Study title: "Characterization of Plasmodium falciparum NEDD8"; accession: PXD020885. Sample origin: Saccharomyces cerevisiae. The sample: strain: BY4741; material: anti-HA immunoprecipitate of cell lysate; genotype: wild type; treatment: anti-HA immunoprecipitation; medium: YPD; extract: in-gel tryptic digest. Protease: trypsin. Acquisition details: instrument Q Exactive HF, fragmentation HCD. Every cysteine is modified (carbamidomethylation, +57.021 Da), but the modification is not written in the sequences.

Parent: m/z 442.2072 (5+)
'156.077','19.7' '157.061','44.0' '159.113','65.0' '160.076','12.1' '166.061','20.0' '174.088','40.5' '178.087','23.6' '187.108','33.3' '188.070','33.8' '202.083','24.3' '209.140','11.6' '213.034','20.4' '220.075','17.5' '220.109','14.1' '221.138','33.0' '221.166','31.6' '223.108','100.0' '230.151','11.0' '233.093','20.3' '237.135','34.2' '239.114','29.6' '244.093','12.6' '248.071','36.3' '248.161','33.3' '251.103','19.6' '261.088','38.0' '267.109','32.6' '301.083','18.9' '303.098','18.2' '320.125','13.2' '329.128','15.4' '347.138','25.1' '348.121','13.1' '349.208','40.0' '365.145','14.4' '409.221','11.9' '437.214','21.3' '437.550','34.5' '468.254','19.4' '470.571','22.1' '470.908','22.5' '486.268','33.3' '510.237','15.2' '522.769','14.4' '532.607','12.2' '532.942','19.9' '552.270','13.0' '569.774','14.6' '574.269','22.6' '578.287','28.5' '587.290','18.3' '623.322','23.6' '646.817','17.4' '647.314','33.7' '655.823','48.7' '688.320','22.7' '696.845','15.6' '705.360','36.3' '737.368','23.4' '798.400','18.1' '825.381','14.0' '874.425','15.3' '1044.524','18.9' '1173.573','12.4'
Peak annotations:
ion	m/z
y2 +TK	248.161
y3 +T	349.208
y4 +H	486.268
y5 +H	623.322
y6 +N	737.368
y7 +H	874.425
y9 +GL	1044.524
y9 2+	522.769
y10 +E	1173.573
y10 2+	587.290
y11 2+ +H	655.823
y11 3+	437.550
y12 2+ +V	705.360
y12 3+	470.571
y14 2+ +SV	798.400
y14 3+	532.607
b2 +NS	202.083
b3 +Y	365.145
y2-H2O	230.151
y4-H2O	468.254
y10-H2O 2+	578.287
y11-H2O 2+	646.817
y11-NH3 2+	647.314
y12-NH3 2+	696.845
b3-H2O	347.138
b3-NH3	348.121
a2	174.088
int. SV-CO	159.113
int. SV	187.108
int. VH-CO	209.140
int. SC-CO	220.075
int. SY-CO	223.108
int. SY-H2O	233.093
int. VH	237.135
int. HT	239.114
int. SC	248.071
int. SY	251.103
int. HE	267.109
int. HEGL	437.214
y12 3+ 13C	470.908
y14 3+ 13C	532.942
Suggested sequence: NSYSCSVVHEGLHNHHTTK
Match confidence: 0.99
PTMs: only the fixed ones
Chemical formula: C92H139N31O31S
Share of listed intensity explained: 70%
Precursor neutral mass: 2206.000 Da
Order not fixed by the main ion series: N1-S2, S4-C5, S6-V7, G11-L12, T18-K19